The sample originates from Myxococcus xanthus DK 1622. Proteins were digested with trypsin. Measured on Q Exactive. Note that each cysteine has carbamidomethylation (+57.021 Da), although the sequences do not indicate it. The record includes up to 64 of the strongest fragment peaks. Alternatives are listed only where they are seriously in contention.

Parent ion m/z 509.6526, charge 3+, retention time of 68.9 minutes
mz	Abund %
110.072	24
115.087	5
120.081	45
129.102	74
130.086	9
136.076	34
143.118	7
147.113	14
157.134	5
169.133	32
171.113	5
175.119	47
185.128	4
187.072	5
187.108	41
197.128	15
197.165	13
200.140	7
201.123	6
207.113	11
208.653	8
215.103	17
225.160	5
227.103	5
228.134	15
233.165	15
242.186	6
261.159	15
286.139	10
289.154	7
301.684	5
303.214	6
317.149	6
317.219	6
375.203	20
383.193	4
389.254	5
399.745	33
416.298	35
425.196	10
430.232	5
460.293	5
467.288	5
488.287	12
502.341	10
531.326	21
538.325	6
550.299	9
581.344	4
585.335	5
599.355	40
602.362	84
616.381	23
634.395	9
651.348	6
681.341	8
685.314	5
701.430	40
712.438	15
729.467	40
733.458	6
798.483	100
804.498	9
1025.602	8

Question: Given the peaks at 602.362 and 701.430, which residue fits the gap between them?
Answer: The separation is 99.068, consistent with valine (V) at residue mass 99.068.

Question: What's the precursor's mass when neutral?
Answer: Neutral mass: 1525.936 Da; formula: (m/z − 1.00728) × 3.

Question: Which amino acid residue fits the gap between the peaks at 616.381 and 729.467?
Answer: The residue matching the gap of 113.086 is leucine or isoleucine (L/I), residue mass 113.084.

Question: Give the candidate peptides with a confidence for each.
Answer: KLFLNLPVADLKR
Est. probability: 99%

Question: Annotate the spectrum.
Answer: 175.12 = y(1); 303.21 = y(2); 416.30 = y(3); 208.65 = y(3)(2+); 531.33 = y(4); 602.36 = y(5); 301.68 = y(5)(2+); 701.43 = y(6); 798.48 = y(7); 399.75 = y(7)(2+); 1025.60 = y(9); 242.19 = b(2); 389.25 = b(3); 502.34 = b(4); 616.38 = b(5); 729.47 = b(6); 200.14 = y(3)-17(2+); 585.34 = y(5)-17; 225.16 = b(2)-17; 599.36 = b(5)-17; 712.44 = b(6)-17; 143.12 = int VA-28; 169.13 = int PV-28; 171.11 = int VA; 187.07 = int AD; 197.13 = int PV; 228.13 = int LN; 233.17 = int LF-28; 261.16 = int LF; 286.14 = int VAD; 375.20 = int FLN; 383.19 = int PVAD; 488.29 = int LFLN; 120.08 = Imm-F
Probably co-isolated: HGMVPYYMFVER, 3+, precursor 510.24. Ions: 425.20 = b(4); 550.30 = y(4); 681.34 = y(5); 685.31 = b(6)